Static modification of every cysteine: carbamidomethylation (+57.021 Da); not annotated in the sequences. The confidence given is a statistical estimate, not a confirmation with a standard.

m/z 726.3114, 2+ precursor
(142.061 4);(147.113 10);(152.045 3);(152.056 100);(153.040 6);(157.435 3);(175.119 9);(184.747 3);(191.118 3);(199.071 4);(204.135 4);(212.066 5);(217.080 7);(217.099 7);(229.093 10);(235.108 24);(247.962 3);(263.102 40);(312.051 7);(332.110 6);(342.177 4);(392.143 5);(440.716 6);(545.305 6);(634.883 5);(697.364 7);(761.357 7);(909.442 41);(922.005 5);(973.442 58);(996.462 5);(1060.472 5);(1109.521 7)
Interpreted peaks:
175.119,y1 +R
761.357,y5
973.442,y7 +PD
1060.472,y8 +S
263.102,b2 +FD
392.143,b3 +E
697.364,y5-CH4SO
909.442,y7-CH4SO
235.108,a2
332.110,int(DES)
Interpretation: FDESPDYM[Oxidation]YLR - 0.99
Mods: oxidation on M8 | Calculated mass: 1450.6075 Da | Error: +0.5 ppm | Share of listed intensity explained: 48% | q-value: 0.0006 | Observed mass: 1450.608 Da | Order taken from the database: F1-D2, P5-D6, Y7-L10

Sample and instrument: Biological source: Caenorhabditis elegans. The sample was digested using trypsin. Instrument for these spectra: Q Exactive. The peak lists were processed by MaxQuant, which moves fragments of known charge to their 1+ m/z.